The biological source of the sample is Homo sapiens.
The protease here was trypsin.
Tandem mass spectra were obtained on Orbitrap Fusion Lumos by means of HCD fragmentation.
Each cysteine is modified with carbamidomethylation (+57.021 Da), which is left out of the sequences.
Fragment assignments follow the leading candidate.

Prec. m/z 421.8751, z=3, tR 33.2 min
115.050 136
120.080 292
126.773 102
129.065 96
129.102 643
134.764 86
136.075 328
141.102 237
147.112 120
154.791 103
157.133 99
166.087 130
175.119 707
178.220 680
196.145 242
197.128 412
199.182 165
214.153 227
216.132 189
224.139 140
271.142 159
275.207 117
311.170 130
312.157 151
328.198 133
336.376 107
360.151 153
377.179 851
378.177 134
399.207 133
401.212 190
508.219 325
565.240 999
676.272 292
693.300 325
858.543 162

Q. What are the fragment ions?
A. y1 = 175.119, a2 = 214.153, b2-H2O = 224.139, b3-H2O = 311.170, b3-NH3 = 312.157, y3-NH3 = 360.151, y3 = 377.179, y4 = 508.219, y5 = 565.240, y6-NH3 = 676.272, y6 = 693.300

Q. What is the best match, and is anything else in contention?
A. QISK[+114.0429]QGMSDR (secure)